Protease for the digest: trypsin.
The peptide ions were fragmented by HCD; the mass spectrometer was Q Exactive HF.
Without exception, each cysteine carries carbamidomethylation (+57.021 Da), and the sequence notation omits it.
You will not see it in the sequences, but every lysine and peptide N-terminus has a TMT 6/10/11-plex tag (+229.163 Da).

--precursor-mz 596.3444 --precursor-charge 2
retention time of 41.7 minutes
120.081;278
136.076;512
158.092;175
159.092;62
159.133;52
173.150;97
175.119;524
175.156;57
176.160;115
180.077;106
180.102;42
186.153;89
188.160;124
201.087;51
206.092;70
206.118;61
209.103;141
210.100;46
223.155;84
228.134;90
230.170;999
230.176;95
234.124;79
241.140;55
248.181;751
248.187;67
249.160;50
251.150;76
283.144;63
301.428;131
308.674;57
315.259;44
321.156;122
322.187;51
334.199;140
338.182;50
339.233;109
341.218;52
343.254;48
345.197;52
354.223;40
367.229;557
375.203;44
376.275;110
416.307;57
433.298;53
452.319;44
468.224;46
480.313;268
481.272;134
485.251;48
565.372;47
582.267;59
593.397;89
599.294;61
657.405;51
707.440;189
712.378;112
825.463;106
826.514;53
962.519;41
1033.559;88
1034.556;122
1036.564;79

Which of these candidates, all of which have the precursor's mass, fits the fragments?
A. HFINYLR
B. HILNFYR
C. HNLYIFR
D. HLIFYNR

Option B, HILNFYR. The matched b and y ions number 3 for A, 11 for B, 5 for C and 7 for D.

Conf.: 99%
Peaks accounted for: [(120.081, "F immonium"), (136.076, "Y immonium"), (158.092, "y(1)-NH3"), (175.119, "y(1)"), (228.134, "internal-LN"), (230.170, "tag ion"), (321.156, "y(2)-NH3"), (338.182, "y(2)"), (339.233, "a(1)"), (341.218, "internal-ILN"), (354.223, "b(4)^2"), (367.229, "b(1)"), (375.203, "internal-LNF"), (452.319, "a(2)"), (468.224, "y(3)-NH3"), (480.313, "b(2)"), (485.251, "y(3)"), (582.267, "y(4)-NH3"), (593.397, "b(3)"), (599.294, "y(4)"), (707.440, "b(4)"), (712.378, "y(5)"), (825.463, "y(6)")]